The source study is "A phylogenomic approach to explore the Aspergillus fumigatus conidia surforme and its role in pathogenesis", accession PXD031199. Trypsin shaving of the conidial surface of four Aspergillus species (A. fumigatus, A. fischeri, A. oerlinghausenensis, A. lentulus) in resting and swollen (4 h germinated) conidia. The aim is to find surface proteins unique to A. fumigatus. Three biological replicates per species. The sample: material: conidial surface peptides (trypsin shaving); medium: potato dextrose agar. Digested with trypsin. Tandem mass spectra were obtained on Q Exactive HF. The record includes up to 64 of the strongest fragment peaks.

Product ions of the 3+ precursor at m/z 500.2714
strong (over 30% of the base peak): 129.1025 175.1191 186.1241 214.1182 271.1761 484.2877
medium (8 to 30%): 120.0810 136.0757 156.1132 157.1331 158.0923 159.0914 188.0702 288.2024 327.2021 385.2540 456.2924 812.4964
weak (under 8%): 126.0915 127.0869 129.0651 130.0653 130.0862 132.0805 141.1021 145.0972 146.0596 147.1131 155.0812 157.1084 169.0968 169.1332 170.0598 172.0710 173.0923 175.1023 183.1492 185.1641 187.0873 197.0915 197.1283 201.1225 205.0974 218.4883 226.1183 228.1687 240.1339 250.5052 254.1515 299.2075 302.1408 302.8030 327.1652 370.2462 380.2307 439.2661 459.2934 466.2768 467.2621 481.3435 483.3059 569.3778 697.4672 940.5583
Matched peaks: y1 +R at 175.1191, y2 +I at 288.2024, y3 +P at 385.2540, y4 +A at 456.2924, y5 +L at 569.3778, y6 +K at 697.4672, y7 +D at 812.4964, y8 +Q at 940.5583, b2 +AT at 173.0923, y1-18 at 157.1084, y1-17 at 158.0923, y2-17 at 271.1761, y4-17 at 439.2661, b2-18 at 155.0812, a2 at 145.0972, imm(W) at 159.0914
Ranked matches:
* ATEAWQDKLAPIR (prob. 99%)
Mods: none
Molecular formula: C67H107N19O20
Calculated monoisotopic mass: 1497.7940 Da
Mass error: -1.1 ppm
Share of listed intensity explained: 39%
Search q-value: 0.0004
From protein: Alpha-1,2-mannosidase family protein, putative (NFIA_014850, A1D300)
Position in protein: 305-317
Neutral mass: 1497.792 Da
Order taken from the database: A1-T2, E3-W5